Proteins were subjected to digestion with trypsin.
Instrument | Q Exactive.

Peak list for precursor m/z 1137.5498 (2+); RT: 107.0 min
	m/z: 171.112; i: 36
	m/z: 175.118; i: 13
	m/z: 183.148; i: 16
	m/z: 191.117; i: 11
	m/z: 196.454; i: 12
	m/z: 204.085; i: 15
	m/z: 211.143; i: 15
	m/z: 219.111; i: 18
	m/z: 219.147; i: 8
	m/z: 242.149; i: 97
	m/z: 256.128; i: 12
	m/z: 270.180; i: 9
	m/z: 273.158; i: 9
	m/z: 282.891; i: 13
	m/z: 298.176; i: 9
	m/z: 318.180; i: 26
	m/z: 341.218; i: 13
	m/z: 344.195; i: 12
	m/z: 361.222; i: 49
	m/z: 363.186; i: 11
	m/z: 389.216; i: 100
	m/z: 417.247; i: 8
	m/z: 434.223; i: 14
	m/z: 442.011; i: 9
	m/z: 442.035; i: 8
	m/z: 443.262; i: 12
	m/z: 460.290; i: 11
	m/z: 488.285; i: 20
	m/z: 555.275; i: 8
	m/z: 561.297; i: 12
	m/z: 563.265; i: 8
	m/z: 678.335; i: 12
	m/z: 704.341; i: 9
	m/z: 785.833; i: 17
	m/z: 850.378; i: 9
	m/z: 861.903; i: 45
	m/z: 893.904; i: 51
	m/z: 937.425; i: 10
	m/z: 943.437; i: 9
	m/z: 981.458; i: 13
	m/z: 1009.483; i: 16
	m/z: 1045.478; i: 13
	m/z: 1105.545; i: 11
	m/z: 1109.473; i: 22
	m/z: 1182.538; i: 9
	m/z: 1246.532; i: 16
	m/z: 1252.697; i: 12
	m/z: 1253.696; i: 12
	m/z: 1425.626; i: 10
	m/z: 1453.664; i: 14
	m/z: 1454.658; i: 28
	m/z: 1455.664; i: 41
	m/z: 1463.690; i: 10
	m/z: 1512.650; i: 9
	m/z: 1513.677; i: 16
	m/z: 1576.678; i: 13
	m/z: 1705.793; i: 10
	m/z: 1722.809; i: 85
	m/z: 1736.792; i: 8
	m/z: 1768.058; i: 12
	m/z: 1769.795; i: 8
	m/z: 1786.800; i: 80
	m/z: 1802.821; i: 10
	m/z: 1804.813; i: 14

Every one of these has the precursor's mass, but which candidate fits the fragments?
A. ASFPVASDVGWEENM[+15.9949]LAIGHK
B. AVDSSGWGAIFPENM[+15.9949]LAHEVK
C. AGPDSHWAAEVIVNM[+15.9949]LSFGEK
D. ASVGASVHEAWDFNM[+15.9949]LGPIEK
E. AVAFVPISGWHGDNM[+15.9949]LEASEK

Answer E: AVAFVPISGWHGDNM[+15.9949]LEASEK.

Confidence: 0.99
Interpreted peaks: 363.186: y3 | 434.223: y4 | 563.265: y5 | 937.425: y8 | 1109.473: y10 | 1246.532: y11 | 1786.800: y16 | 893.904: y16^2+ | 943.437: y17^2+ | 171.112: b2 | 242.149: b3 | 389.216: b4 | 488.285: b5 | 1045.478: y10-64 | 1182.538: y11-64 | 1425.626: y13-64 | 1722.809: y16-64 | 861.903: y16-64^2+ | 361.222: a4 | 460.290: a5 | 1105.545: precursor-64^2+ | 298.176: PIS internal | 318.180: VAF internal | 344.195: FVP internal | 417.247: VAFV internal | 678.335: PISGWH internal